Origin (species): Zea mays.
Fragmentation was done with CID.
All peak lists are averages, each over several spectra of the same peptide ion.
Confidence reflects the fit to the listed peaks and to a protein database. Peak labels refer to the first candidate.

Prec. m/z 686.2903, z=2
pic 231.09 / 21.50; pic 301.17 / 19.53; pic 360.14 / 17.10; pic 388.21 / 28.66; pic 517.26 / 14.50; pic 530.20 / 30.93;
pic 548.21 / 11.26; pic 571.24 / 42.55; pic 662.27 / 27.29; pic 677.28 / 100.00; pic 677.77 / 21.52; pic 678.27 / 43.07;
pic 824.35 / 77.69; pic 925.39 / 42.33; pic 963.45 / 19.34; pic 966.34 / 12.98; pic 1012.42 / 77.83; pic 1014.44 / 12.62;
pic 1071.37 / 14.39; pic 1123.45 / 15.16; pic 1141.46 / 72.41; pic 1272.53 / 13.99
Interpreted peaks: y4 388.21, y5 +E 517.26, y6 +C[Carbamidomethyl] 677.28, y7 +F 824.35, y8 +T 925.39, y9 +S 1012.42, y10 +E 1141.46, y10++ 571.24, b3 +TEE 360.14, b5 +ST 548.21, b9 1071.37, y10-H2O 1123.45, b5-H2O 530.20, b8-H2O 966.34, p-NH3++ 677.77, y6 iso1 678.27
Leading candidate: TEESTFC[Carbamidomethyl]ESPGK 99%
Modifications: carbamidomethylation on C7; Elemental formula: C56H86N14O24S; Calculated monoisotopic mass: 1370.5660 Da; Matched intensity: 84%; Backbone bonds with an ion: 8 of 11; Stretches of unproven order: T1-E2, P10-K12